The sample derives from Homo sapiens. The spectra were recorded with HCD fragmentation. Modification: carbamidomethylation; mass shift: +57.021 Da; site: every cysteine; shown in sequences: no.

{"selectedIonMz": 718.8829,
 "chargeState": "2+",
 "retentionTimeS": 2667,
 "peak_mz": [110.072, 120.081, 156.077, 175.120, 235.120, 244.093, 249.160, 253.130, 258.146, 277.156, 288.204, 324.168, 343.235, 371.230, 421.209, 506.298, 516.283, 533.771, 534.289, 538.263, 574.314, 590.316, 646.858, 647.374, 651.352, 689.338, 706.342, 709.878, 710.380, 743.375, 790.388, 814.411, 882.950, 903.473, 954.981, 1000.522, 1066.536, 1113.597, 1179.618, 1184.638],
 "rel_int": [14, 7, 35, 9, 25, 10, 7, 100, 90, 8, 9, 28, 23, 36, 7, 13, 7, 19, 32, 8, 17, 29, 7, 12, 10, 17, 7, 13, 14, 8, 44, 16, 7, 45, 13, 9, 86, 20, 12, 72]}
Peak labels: 156.077 -> y1 +H; 253.130 -> y2 +P; 324.168 -> y3 +A; 574.314 -> y5 +HI; 689.338 -> y6 +N[Deamidated]; 790.388 -> y7 +T; 903.473 -> y8 +L; 1066.536 -> y9 +Y; 533.771 -> y9²⁺; 1179.618 -> y10 +I; 590.316 -> y10²⁺; 646.858 -> y11²⁺ +L; 258.146 -> b3 +SGL; 371.230 -> b4 +I; 534.289 -> b5 +Y; 647.374 -> b6 +L; 1000.522 -> b9 +TN[Deamidated]H; 1113.597 -> b10 +I; 1184.638 -> b11 +A; 235.120 -> y2-H2O; 516.283 -> b5-H2O; 343.235 -> a4; 506.298 -> a5; 709.878 -> precursor-H2O²⁺; 249.160 -> internal IY-CO; 277.156 -> internal IY; 110.072 -> imm H; 710.380 -> precursor-H2O²⁺ 13C
Putative peptide: SGLIYLTN[Deamidated]HIAPH
Probability correct: 99%
PTMs: deamidation on N8
Formula: C66H101N17O19
Precursor mass error: +3.7 ppm
Share of listed intensity explained: 88%
Backbone bonds with an ion: 11 of 12
Source protein: DNA-binding protein Ikaros (IKZF1, Q13422)
Protein's organism: Homo sapiens
Measured neutral mass: 1435.751 Da
Residues the ladder does not order: S1-G2